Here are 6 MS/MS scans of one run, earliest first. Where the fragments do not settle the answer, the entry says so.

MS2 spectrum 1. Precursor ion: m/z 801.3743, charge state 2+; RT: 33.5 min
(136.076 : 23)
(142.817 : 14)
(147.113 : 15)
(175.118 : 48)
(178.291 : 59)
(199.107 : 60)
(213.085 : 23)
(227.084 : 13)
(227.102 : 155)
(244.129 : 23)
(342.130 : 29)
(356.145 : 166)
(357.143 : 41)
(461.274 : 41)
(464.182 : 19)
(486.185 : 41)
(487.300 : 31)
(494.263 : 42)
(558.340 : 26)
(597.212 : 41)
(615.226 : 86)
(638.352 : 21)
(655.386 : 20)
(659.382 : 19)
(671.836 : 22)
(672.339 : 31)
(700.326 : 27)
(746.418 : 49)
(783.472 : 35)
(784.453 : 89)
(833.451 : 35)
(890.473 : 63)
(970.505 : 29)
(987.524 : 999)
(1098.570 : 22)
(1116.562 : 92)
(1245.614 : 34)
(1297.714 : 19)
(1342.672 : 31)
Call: GSDPEEPGSSTAAQIR
Confidence: 99%
Not ruled out: n/a
Annotation:
175.118  y(1)
199.107  int PE-CO
227.102  int PE
244.129  int TAA
342.130  int DPE
356.145  int PEE
357.143  b(4)
486.185  b(5)
487.300  y(4)
494.263  y(10)²⁺
558.340  y(5)
597.212  b(6)-H2O
615.226  b(6)
659.382  y(6)
671.836  y(13)²⁺
672.339  y(13)²⁺ isotope
746.418  y(7)
833.451  y(8)
890.473  y(9)
970.505  y(10)-NH3
987.524  y(10)
1098.570  y(11)-H2O
1116.562  y(11)
1245.614  y(12)
1342.672  y(13)

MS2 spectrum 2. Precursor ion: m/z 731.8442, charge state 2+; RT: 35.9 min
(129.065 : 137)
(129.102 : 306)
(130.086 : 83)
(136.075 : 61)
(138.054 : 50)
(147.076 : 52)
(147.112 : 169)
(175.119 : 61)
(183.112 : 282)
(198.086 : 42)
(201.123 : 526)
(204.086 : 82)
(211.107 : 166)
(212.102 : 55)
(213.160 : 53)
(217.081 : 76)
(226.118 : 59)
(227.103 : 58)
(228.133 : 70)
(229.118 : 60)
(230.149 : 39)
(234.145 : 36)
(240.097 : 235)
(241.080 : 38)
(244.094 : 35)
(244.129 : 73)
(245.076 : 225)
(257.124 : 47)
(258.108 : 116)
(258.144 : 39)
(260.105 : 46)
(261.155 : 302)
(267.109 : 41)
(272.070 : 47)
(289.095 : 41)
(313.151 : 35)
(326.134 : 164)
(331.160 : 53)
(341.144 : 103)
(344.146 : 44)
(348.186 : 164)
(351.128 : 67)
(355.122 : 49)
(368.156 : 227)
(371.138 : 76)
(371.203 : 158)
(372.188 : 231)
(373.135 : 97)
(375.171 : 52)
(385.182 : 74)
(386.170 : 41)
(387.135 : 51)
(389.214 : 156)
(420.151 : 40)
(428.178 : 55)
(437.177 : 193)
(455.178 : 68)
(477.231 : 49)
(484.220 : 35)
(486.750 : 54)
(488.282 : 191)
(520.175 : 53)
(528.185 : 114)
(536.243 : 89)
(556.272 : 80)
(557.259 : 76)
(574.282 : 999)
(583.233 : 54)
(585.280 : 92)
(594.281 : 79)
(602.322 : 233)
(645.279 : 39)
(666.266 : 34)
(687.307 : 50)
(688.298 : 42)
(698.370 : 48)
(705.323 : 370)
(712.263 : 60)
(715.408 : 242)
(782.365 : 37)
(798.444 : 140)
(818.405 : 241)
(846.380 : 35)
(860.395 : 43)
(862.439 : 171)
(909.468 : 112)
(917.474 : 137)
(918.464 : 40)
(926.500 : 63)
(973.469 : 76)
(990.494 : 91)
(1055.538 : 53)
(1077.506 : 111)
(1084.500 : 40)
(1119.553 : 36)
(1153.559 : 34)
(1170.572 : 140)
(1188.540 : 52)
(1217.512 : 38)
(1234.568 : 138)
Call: EVDEQM(+15.99)LNVQNK
Confidence: 90%
Not ruled out: n/a
Annotation:
129.102  y(1)-H2O
130.086  y(1)-NH3
147.112  y(1)
201.123  a(2)
211.107  b(2)-H2O
229.118  b(2)
244.129  y(2)-NH3
261.155  y(2)
326.134  b(3)-H2O
344.146  b(3)
355.122  int DEQ-H2O
371.203  y(3)-H2O
372.188  y(3)-NH3
373.135  int DEQ
375.171  int M(+15.99)LN
389.214  y(3)
455.178  b(4)-H2O
488.282  y(4)
583.233  b(5)-H2O
602.322  y(5)
715.408  y(6)
798.444  y(7)-CH4SO
862.439  y(7)
926.500  y(8)-CH4SO
973.469  y(8)-NH3
990.494  y(8)
1119.553  y(9)
1170.572  y(10)-CH4SO
1234.568  y(10)

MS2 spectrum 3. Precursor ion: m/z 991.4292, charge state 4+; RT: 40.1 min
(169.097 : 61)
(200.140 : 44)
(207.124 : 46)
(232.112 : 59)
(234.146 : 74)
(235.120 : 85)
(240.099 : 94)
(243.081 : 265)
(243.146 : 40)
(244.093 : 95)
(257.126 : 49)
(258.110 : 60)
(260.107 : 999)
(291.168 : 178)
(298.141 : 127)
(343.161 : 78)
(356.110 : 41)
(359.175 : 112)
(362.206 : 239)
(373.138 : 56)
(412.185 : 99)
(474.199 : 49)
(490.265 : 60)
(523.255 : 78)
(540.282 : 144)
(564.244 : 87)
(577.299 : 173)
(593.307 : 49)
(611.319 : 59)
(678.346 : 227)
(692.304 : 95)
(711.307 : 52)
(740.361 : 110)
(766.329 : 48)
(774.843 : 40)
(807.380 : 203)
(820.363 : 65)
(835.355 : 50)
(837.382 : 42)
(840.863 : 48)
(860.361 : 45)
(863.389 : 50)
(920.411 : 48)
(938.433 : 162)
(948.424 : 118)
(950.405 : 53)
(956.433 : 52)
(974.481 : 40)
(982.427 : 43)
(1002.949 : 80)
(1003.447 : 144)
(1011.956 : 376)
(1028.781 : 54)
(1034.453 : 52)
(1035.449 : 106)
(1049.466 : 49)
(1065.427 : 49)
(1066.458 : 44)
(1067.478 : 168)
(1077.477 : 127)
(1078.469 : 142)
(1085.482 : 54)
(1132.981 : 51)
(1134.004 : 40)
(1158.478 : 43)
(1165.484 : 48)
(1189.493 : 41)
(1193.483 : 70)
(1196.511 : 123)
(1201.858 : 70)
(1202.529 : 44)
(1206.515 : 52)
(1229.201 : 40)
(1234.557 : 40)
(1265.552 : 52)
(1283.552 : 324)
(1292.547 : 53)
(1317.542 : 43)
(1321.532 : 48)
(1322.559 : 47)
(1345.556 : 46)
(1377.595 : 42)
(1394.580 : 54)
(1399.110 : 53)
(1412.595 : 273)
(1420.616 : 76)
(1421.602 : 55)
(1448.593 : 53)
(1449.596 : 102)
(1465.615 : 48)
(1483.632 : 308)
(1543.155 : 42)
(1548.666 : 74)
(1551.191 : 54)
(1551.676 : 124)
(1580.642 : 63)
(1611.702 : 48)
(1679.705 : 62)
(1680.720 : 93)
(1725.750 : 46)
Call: MQVDQEEPHAEEQQQMPAENKAESEEMETSQAGSK at M+2
Confidence: 65%
Not ruled out: MQVDQEEPHAEEQQQ(+0.98)MPAENKAESEEMETSQAGSK at M+1 (15%); MQVDQEEPHAEEQ(+0.98)QQMPAENKAESEEMETSQAGSK at M+1 (10%); MQVDQEEPHAEEQQ(+0.98)QMPAENKAESEEMETSQAGSK at M+1 (10%)
Annotation for the first candidate:
169.097  int PA
200.140  int KA
207.124  int PH-CO
232.112  a(2)
234.146  y(2)
235.120  int PH
240.099  int QE-H2O
243.081  b(2)-NH3
243.146  int NK
244.093  int DQ
257.126  int QQ
258.110  int QE
260.107  b(2)
291.168  y(3)
298.141  int PAE
343.161  int QVD
359.175  b(3)
362.206  y(4)
373.138  int DQE
412.185  int PAEN
474.199  b(4)
490.265  y(5)
540.282  int PAENK
564.244  int PHAEE
577.299  y(6)
611.319  int PAENKA
678.346  y(7)
692.304  int PHAEEQ
807.380  y(8)
860.361  b(7)
863.389  y(16)²⁺
920.411  y(9)-H2O
938.433  y(9)
956.433  y(26)³⁺
1002.949  y(19)-H2O²⁺
1003.447  y(19)-NH3²⁺
1011.956  y(19)²⁺
1034.453  y(28)³⁺
1049.466  y(10)-H2O
1067.478  y(10)
1077.477  y(20)²⁺
1132.981  y(21)-NH3²⁺
1165.484  b(10)
1196.511  y(11)
1234.557  y(33)³⁺
1265.552  y(12)-H2O
1283.552  y(12)
1394.580  y(13)-H2O
1412.595  y(13)
1465.615  y(14)-H2O
1483.632  y(14)
1551.191  y(28)²⁺
1551.676  b(13)
1611.702  y(15)
1679.705  b(14)
1680.720  b(14) isotope
1725.750  y(16)

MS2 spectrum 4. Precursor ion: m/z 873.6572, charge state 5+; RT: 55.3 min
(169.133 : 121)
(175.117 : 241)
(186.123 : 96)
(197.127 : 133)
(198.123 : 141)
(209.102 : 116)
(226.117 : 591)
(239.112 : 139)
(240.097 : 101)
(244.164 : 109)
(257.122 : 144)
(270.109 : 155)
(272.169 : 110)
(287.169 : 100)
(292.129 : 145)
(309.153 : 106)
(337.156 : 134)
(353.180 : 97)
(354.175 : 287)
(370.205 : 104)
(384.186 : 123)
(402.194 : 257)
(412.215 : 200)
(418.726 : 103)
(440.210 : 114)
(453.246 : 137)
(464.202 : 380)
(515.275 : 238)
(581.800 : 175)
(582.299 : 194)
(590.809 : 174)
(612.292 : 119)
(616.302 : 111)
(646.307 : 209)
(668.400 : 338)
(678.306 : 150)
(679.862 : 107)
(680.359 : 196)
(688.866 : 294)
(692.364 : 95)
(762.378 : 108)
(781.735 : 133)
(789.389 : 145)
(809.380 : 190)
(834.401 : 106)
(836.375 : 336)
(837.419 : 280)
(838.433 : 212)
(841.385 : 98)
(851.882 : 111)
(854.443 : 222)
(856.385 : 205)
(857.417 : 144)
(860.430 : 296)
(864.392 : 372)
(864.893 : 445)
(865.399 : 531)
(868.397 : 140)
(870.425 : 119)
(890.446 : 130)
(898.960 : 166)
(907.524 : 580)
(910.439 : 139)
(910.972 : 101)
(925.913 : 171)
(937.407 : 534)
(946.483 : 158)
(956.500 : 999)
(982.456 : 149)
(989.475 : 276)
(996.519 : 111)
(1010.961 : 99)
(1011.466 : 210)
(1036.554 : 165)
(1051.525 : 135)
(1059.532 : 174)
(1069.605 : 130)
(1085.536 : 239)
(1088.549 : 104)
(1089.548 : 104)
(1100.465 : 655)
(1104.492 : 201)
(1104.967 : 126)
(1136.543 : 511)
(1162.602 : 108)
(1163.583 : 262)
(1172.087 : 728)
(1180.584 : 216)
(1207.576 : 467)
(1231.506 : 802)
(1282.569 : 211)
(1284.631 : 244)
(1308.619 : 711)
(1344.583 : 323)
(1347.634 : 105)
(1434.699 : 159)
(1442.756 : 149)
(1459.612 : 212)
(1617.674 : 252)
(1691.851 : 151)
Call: QQLPHHIPASAPVYQQPQPQQVAQSYGGYKEPAAPVSIPR at M+1
Confidence: 80%
Not ruled out: n/a
Annotation:
175.117  y(1)
239.112  b(2)-H2O
240.097  b(2)-NH3
257.122  b(2)
272.169  y(2)
353.180  b(3)-NH3
354.175  int QQP
370.205  b(3)
418.726  b(7)-H2O²⁺
581.800  b(11)-H2O²⁺
582.299  b(11)-NH3²⁺
590.809  b(11)²⁺
616.302  int PVYQQ
668.400  y(6)
679.862  b(13)-H2O²⁺
680.359  b(13)-NH3²⁺
688.866  b(13)²⁺
781.735  y(22)³⁺
837.419  y(16)-H2O²⁺
854.443  b(7)
907.524  y(9)
1036.554  y(10)
1059.532  b(19)²⁺
1085.536  y(30)³⁺
1162.602  b(11)-H2O
1163.583  b(11)-NH3
1172.087  y(22)²⁺
1284.631  y(24)²⁺
1691.851  y(16)

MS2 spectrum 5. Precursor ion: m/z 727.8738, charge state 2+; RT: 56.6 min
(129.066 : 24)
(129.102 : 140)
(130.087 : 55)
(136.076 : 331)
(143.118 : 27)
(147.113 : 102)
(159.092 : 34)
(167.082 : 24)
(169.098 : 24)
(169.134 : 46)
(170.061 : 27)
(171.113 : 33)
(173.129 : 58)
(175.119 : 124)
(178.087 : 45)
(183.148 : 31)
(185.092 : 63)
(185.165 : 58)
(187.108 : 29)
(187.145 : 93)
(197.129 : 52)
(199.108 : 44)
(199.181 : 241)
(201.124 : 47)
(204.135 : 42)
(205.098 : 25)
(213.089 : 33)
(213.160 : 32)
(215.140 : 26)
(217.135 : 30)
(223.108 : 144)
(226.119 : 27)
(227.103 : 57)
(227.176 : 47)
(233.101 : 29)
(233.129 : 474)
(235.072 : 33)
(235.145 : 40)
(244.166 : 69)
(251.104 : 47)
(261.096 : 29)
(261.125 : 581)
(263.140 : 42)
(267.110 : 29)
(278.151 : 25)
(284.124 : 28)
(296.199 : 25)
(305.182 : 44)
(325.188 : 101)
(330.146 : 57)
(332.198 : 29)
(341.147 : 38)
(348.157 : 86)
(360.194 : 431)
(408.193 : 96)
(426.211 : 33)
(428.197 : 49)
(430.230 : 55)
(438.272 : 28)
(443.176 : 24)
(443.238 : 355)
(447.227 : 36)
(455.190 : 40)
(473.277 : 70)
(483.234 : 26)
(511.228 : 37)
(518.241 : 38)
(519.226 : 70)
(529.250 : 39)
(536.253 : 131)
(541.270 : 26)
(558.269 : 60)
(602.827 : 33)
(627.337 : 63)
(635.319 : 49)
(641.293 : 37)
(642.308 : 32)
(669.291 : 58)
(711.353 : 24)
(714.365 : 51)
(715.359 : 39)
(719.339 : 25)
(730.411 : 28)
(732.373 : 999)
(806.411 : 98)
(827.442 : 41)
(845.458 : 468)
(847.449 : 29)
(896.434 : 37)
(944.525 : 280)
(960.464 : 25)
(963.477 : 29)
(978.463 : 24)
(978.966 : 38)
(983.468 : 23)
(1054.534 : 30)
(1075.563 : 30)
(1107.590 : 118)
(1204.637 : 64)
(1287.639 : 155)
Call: YSPYVLPVQCTGK
Confidence: 99%
Not ruled out: n/a
Annotation:
129.102  y(1)-H2O
130.087  y(1)-NH3
136.076  Imm-Y
147.113  y(1)
187.108  y(2)-NH3
204.135  y(2)
223.108  a(2)
251.104  b(2)
305.182  y(3)
325.188  int PVQ
330.146  b(3)-H2O
348.157  b(3)
360.194  int PYV
408.193  y(4)
428.197  int PVQC
438.272  int LPVQ
447.227  int SPYV
473.277  int PYVL
518.241  y(5)-H2O
519.226  y(5)-NH3
529.250  int PVQCT
536.253  y(5)
602.827  y(11)²⁺
635.319  y(6)
714.365  y(7)-H2O
732.373  y(7)
827.442  y(8)-H2O
845.458  y(8)
944.525  y(9)
1107.590  y(10)
1204.637  y(11)

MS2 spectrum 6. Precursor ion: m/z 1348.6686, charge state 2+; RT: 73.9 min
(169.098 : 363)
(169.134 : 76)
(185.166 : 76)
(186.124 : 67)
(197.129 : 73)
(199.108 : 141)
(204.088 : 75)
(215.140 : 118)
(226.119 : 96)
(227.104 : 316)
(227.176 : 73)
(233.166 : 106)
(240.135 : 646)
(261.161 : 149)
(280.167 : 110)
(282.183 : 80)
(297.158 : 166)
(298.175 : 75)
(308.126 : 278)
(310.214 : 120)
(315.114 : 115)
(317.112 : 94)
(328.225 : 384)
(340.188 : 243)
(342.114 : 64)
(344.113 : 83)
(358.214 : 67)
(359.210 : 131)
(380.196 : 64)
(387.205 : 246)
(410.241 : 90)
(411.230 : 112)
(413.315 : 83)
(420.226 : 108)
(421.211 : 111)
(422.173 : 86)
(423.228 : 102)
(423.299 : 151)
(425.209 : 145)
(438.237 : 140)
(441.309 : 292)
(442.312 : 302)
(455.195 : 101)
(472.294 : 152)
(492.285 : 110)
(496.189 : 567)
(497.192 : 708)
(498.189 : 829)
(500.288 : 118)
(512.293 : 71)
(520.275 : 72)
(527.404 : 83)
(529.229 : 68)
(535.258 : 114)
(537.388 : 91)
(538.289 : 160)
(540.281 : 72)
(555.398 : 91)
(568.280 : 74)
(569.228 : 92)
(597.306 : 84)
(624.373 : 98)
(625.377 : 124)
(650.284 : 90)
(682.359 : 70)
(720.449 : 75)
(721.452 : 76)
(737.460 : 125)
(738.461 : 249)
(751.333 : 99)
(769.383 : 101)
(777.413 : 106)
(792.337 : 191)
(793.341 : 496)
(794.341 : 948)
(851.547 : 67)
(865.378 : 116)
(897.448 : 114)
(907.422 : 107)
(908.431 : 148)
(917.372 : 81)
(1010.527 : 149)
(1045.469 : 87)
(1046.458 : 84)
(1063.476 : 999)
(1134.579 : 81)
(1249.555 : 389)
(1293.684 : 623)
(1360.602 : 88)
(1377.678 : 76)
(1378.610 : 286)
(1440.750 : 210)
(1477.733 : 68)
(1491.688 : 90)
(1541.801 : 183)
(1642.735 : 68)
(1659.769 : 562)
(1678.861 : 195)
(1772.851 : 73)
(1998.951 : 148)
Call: FLPAAPTPELPAIEWPTNTDLC(+57.02)DK
Confidence: 99%
Not ruled out: n/a
Annotation:
233.166  a(2)
240.135  int PAA
261.161  b(2)
282.183  int LPA
340.188  int PEL
358.214  b(3)
422.173  y(3)
425.209  int PTPE
438.237  int PAAPT
472.294  a(5)
500.288  b(5)
529.229  int PTNTD
535.258  y(4)
538.289  int PTPEL
597.306  int PAIEW
650.284  y(5)
751.333  y(6)
865.378  y(7)
1045.469  y(9)-H2O
1046.458  y(9)-NH3
1063.476  y(9)
1249.555  y(10)
1360.602  y(11)-H2O
1378.610  y(11)
1491.688  y(12)
1642.735  y(14)-NH3
1659.769  y(14)
1772.851  y(15)
1998.951  y(17)

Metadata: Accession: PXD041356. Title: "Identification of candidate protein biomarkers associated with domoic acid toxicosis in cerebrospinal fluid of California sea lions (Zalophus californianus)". Sample: Zalophus californianus. The peptides come from proteins digested with trypsin. Spectrometer: Orbitrap Fusion Lumos.